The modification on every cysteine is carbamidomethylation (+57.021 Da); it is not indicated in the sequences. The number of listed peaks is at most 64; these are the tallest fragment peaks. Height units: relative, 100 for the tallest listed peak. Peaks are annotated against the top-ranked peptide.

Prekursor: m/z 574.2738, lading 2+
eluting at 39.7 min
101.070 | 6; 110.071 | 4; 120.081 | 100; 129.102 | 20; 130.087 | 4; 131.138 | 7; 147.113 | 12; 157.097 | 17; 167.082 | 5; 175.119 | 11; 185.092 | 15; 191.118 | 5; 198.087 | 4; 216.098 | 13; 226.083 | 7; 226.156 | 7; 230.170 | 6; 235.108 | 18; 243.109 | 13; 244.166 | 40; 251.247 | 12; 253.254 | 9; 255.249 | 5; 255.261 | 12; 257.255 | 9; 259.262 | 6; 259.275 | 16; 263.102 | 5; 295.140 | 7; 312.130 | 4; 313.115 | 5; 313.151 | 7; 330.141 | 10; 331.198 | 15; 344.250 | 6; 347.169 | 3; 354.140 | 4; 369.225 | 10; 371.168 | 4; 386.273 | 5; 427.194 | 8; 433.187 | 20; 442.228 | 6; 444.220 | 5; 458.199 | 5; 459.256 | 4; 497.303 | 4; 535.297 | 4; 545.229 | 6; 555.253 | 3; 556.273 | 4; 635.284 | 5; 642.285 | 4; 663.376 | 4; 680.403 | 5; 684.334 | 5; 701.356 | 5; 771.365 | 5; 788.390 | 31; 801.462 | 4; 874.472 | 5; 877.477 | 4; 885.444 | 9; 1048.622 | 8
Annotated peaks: 147.113 y1, 244.166 y2, 331.198 y3, 459.256 y4, 701.356 y6, 788.390 y7, 885.444 y8, 263.102 b2, 129.102 y1-18, 130.087 y1-17, 226.156 y2-18, 442.228 y4-17, 556.273 y5-17, 684.334 y6-17, 771.365 y7-17, 235.108 a2, 157.097 int PS-28, 167.082 int PS-18, 185.092 int PS, 198.087 int SQ-18, 216.098 int SQ, 243.109 int QN, 295.140 int PSQ-18, 312.130 int SQN-18, 313.151 int PSQ, 330.141 int SQN, 371.168 int QNQ, 427.194 int PSQN, 458.199 int SQNQ, 555.253 int PSQNQ, 642.285 int PSQNQS, 101.070 imm Q, 120.081 imm F
Sequences that fit:
- FDPSQNQSPK (prob. 99%)
Modifications: none
Calculated mass: 1146.5306 Da
Error: +2.2 ppm
Matched intensity: 65%
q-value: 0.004
Protein: LIM domain-binding protein 3 (MGAL_10B019870, A0A8B6FH76)
Measured neutral mass: 1146.533 Da
Residues the ladder does not order: F1-D2, Q5-N6

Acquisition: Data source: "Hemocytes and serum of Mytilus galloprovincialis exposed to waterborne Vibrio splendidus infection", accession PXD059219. Sample species: Mytilus galloprovincialis. Experimental condition: run type: fraction series; material: hemocytes; tmt mix: 5 control and 5 Vibrio splendidus infected pools; fraction: high pH fraction 1. The enzyme used for digestion was trypsin. Spectra from LTQ Orbitrap Elite.